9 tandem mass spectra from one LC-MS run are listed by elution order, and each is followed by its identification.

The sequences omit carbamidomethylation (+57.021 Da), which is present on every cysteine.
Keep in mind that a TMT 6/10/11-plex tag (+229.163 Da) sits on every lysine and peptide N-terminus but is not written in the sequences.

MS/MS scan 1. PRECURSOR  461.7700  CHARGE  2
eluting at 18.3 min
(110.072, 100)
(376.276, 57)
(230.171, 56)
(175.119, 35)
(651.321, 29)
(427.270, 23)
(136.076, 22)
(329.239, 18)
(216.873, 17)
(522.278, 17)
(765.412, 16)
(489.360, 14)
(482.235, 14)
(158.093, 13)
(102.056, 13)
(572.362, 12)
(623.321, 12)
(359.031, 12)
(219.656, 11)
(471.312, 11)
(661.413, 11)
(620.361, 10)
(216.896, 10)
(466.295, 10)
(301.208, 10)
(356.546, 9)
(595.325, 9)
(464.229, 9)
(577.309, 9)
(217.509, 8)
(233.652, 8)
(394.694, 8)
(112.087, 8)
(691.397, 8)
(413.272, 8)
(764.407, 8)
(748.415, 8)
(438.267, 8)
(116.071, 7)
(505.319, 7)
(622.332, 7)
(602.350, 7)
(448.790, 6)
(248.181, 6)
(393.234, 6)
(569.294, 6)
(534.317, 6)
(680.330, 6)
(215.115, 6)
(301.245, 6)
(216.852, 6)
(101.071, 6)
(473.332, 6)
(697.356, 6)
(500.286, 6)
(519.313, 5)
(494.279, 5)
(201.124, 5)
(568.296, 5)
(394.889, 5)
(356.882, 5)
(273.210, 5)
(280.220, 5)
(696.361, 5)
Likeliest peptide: AAFTAGR
Conf.: 90%
Fragment assignments:
| m/z | ion |
|---|---|
| 230.171 | intact tag |
| 175.119 | y1+ |
| 158.093 | y1-NH3+ |
| 620.361 | b4+ |
| 301.208 | b1+ |
| 112.087 | immonium R-NH3 |
| 691.397 | b5+ |
| 748.415 | b6+ |
| 622.332 | y6+ |
| 602.350 | b4-H2O+ |
| 215.115 | y2-NH3+ |
| 519.313 | b3+ |
| 273.210 | a1+ |

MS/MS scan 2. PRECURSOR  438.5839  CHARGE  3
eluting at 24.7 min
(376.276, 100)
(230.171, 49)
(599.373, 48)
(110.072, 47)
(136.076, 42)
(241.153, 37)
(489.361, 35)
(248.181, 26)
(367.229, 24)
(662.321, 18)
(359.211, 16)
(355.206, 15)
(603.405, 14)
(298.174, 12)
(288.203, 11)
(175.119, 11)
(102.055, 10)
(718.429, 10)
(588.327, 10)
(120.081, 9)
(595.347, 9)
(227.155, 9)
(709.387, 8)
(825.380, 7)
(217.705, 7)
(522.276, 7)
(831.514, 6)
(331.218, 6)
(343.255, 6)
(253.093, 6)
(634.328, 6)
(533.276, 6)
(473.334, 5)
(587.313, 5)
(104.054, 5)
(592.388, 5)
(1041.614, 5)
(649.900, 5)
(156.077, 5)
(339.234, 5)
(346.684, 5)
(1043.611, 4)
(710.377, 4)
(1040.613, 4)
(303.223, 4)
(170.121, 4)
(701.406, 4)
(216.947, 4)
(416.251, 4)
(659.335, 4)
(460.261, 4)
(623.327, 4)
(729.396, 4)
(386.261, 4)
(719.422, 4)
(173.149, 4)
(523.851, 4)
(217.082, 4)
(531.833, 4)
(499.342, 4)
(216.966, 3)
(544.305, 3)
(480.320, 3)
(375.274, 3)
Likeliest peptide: ESSEYLK
Conf.: 95%
Fragment assignments:
| m/z | ion |
|---|---|
| 376.276 | y1+ |
| 230.171 | intact tag |
| 136.076 | immonium Y |
| 489.361 | y2+ |
| 662.321 | b4+ |
| 359.211 | b1+ |
| 102.055 | immonium E |
| 825.380 | b5+ |
| 331.218 | a1+ |
| 634.328 | a4+ |
| 533.276 | b3+ |

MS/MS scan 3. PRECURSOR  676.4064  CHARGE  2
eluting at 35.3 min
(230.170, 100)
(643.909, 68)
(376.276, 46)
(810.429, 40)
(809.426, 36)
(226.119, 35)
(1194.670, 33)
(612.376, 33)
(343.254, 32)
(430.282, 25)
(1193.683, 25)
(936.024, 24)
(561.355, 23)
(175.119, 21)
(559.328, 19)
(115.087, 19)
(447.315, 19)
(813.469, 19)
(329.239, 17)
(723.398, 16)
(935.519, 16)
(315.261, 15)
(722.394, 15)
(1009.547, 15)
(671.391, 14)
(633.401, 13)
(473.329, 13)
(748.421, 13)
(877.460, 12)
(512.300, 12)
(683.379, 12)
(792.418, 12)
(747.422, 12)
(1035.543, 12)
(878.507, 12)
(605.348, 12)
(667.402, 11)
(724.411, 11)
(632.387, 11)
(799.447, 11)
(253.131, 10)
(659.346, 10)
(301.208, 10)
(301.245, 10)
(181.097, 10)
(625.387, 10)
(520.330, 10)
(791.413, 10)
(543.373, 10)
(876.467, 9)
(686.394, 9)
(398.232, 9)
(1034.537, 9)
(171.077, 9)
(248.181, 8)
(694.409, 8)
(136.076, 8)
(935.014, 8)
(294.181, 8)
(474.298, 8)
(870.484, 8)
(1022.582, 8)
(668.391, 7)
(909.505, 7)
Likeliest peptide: LMASSLGSK
Conf.: 85%
Fragment assignments:
| m/z | ion |
|---|---|
| 230.170 | intact tag |
| 376.276 | y1+ |
| 343.254 | b1+ |
| 315.261 | a1+ |
| 1009.547 | y8+ |
| 633.401 | y4+ |
| 878.507 | y7+ |
| 667.402 | parent-H2O++ |
| 520.330 | y3+ |
| 474.298 | b2+ |

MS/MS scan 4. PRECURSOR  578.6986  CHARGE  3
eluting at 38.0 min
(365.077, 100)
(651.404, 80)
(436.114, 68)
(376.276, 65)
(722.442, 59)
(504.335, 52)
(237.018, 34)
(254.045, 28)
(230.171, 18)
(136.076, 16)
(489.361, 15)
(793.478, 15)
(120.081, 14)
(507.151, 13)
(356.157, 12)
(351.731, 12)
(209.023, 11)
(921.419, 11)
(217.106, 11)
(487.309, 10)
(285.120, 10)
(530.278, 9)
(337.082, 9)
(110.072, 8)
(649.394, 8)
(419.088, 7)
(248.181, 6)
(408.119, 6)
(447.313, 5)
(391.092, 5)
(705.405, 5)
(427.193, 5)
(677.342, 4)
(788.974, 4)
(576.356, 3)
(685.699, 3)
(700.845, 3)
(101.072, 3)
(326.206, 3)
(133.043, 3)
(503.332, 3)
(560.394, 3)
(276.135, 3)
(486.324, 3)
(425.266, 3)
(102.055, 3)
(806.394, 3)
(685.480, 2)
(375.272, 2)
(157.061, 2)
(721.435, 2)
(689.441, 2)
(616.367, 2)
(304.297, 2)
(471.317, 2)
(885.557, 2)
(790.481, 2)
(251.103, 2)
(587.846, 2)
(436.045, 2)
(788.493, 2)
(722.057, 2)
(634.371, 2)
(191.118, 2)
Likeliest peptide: KDFPVEAIK
Conf.: 90%
Fragment assignments:
| m/z | ion |
|---|---|
| 376.276 | y1+ |
| 230.171 | intact tag |
| 489.361 | y2+ |
| 120.081 | immonium F |
| 351.731 | b2++ |
| 560.394 | y3+ |
| 425.266 | b3++ |
| 102.055 | immonium E |
| 689.441 | y4+ |
| 885.557 | y6+ |
| 587.846 | b6++ |

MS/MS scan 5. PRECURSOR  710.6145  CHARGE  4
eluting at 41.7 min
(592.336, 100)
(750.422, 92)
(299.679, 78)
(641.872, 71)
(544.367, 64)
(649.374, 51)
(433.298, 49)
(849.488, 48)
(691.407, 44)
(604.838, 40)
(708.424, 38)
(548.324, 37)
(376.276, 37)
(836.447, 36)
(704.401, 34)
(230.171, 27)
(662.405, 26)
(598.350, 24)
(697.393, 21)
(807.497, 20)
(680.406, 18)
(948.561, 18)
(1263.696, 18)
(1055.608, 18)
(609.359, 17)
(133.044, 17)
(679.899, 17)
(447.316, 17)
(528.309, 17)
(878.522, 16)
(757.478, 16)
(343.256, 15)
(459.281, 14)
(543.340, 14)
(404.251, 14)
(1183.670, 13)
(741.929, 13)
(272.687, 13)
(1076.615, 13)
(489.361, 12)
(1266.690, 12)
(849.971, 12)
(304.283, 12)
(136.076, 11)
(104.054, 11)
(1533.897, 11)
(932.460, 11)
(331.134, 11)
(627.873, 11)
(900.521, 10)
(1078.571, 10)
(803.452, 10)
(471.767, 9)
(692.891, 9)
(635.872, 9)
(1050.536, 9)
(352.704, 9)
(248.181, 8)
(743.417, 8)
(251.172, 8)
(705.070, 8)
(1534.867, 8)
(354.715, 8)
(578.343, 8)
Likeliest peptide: AGPPGVVACTEGTTYVCSVCPAK
Conf.: 90%
Fragment assignments:
| m/z | ion |
|---|---|
| 544.367 | y3+ |
| 708.424 | b6+ |
| 376.276 | y1+ |
| 704.401 | y4+ |
| 230.171 | intact tag |
| 807.497 | b7+ |
| 609.359 | b5+ |
| 133.044 | immonium C(cam) |
| 447.316 | y2+ |
| 878.522 | b8+ |
| 272.687 | y3++ |
| 136.076 | immonium Y |
| 1050.536 | y7+ |
| 352.704 | y4++ |

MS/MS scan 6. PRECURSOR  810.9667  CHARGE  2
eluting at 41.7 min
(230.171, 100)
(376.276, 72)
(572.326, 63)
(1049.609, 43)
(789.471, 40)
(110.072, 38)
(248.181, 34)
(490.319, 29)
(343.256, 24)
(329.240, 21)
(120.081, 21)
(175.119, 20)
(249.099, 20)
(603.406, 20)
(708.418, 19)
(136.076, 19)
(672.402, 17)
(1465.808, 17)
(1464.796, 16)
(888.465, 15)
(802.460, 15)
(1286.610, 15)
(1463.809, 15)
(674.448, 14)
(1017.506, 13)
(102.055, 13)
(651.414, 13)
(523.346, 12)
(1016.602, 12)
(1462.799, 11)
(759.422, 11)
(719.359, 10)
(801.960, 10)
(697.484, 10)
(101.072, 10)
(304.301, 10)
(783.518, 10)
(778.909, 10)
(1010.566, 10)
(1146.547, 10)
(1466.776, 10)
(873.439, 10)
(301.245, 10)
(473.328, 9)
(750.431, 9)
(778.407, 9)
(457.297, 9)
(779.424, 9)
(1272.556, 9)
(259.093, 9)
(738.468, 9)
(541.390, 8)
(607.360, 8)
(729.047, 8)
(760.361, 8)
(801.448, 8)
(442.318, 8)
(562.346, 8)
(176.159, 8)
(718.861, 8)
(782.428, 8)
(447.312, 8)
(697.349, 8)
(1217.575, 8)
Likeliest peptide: VQDPAMVQFK
Conf.: 99%
Fragment assignments:
| m/z | ion |
|---|---|
| 230.171 | intact tag |
| 376.276 | y1+ |
| 572.326 | b3+ |
| 1049.609 | y7+ |
| 329.240 | b1+ |
| 120.081 | immonium F |
| 802.460 | parent-NH3++ |
| 523.346 | y2+ |
| 801.960 | parent-H2O++ |
| 101.072 | immonium Q |
| 301.245 | a1+ |
| 457.297 | b2+ |

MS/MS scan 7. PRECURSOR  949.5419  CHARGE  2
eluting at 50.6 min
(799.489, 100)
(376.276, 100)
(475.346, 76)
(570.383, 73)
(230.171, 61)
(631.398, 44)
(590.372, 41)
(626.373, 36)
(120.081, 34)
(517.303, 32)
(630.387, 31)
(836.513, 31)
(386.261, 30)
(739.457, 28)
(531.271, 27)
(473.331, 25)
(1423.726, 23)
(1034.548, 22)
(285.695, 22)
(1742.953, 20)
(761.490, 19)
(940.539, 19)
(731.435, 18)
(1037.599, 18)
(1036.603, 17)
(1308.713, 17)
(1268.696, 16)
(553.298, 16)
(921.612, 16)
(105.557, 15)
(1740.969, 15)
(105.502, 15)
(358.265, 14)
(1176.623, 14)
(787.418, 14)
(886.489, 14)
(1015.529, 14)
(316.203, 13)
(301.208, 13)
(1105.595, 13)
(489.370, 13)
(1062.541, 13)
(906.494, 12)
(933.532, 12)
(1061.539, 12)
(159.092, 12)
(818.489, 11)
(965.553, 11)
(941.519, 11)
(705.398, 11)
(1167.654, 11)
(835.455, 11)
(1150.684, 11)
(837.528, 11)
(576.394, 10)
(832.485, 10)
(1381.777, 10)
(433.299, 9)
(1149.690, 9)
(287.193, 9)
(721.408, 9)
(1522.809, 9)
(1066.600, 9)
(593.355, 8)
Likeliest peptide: GVMLTTTFLDDVK
Conf.: 99%
Fragment assignments:
| m/z | ion |
|---|---|
| 376.276 | y1+ |
| 475.346 | y2+ |
| 230.171 | intact tag |
| 590.372 | y3+ |
| 120.081 | immonium F |
| 517.303 | b3+ |
| 630.387 | b4+ |
| 386.261 | b2+ |
| 1423.726 | b11+ |
| 940.539 | parent-H2O++ |
| 731.435 | b5+ |
| 1308.713 | b10+ |
| 1268.696 | y9+ |
| 358.265 | a2+ |
| 933.532 | b7+ |
| 818.489 | y5+ |
| 965.553 | y6+ |
| 705.398 | y4+ |
| 1167.654 | y8+ |
| 832.485 | b6+ |
| 1381.777 | y10+ |
| 287.193 | b1+ |
| 1522.809 | b12+ |
| 1066.600 | y7+ |

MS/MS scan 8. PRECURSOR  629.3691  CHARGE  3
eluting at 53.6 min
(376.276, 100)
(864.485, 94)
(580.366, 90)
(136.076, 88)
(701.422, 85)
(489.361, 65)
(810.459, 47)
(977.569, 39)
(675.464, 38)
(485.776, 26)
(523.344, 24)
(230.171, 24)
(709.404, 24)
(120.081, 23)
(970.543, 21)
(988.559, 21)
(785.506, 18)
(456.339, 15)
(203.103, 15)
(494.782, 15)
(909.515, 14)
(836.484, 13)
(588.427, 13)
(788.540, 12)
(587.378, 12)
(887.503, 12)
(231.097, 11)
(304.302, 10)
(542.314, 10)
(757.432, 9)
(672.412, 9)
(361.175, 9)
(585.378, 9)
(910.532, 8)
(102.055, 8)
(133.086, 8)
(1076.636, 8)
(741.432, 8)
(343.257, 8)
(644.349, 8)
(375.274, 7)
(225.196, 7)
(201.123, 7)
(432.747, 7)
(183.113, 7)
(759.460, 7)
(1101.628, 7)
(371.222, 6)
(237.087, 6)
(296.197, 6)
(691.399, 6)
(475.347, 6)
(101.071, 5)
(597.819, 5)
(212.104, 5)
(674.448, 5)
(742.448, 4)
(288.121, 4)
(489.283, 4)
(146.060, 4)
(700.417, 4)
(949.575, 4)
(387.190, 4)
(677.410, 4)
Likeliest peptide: LIMNYLVTEGFK
Conf.: 99%
Fragment assignments:
| m/z | ion |
|---|---|
| 376.276 | y1+ |
| 864.485 | b5+ |
| 580.366 | y3+ |
| 136.076 | immonium Y |
| 701.422 | b4+ |
| 810.459 | y5+ |
| 977.569 | b6+ |
| 523.344 | y2+ |
| 230.171 | intact tag |
| 709.404 | y4+ |
| 120.081 | immonium F |
| 456.339 | b2+ |
| 203.103 | internal TE-CO |
| 587.378 | b3+ |
| 231.097 | internal TE |
| 102.055 | immonium E |
| 1076.636 | b7+ |
| 343.257 | b1+ |
| 201.123 | internal VT |
| 183.113 | internal VT-H2O |
| 691.399 | y4-H2O+ |
| 288.121 | internal TEG |
| 949.575 | a6+ |
| 387.190 | internal VTEG |

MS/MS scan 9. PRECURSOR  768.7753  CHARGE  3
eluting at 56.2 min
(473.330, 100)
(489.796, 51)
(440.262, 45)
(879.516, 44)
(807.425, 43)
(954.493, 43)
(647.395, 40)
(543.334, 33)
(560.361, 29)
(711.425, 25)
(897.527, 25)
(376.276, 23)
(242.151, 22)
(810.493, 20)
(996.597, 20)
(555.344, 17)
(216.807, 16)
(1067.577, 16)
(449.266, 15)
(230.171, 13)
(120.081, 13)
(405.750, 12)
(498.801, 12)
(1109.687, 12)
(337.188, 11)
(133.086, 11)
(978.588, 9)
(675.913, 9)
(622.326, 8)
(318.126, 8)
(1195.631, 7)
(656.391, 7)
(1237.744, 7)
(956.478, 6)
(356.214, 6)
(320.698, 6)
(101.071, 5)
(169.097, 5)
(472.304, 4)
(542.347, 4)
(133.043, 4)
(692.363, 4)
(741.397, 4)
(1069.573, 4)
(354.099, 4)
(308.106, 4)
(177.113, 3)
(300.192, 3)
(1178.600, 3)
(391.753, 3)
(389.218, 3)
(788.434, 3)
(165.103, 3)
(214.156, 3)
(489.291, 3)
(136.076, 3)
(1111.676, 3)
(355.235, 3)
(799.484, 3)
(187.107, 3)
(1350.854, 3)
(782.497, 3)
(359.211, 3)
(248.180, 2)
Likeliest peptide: ELAPAVSVLQLFCSSPK
Conf.: 99%
Fragment assignments:
| m/z | ion |
|---|---|
| 473.330 | y2+ |
| 879.516 | b7-H2O+ |
| 807.425 | y5+ |
| 954.493 | y6+ |
| 647.395 | y4+ |
| 543.334 | b3+ |
| 560.361 | y3+ |
| 711.425 | b5+ |
| 897.527 | b7+ |
| 376.276 | y1+ |
| 242.151 | internal LQ |
| 810.493 | b6+ |
| 996.597 | b8+ |
| 1067.577 | y7+ |
| 230.171 | intact tag |
| 120.081 | immonium F |
| 1109.687 | b9+ |
| 978.588 | b8-H2O+ |
| 1195.631 | y8+ |
| 1237.744 | b10+ |
| 101.071 | immonium Q |
| 169.097 | internal AP |
| 542.347 | y3-H2O+ |
| 133.043 | immonium C(cam) |
| 308.106 | internal FC |
| 300.192 | internal SVL |
| 1178.600 | y8-NH3+ |
| 389.218 | internal QLF |
| 214.156 | internal LQ-CO |
| 355.235 | internal LQL |
| 187.107 | internal VS |
| 782.497 | a6+ |
| 359.211 | b1+ |

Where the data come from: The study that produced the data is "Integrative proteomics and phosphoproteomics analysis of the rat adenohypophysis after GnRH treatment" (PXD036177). The specimen is from Rattus norvegicus. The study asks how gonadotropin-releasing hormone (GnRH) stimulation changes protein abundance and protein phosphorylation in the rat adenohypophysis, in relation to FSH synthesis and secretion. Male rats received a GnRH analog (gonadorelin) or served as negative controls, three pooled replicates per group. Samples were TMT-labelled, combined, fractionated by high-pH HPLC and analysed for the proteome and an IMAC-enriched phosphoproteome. Recorded for this sample: material: adenohypophysis; multiplexed conditions: negative control and GnRH (gonadorelin) treated. Digestion was done with trypsin. Fragmentation was carried out by HCD, with Q Exactive HF as the instrument.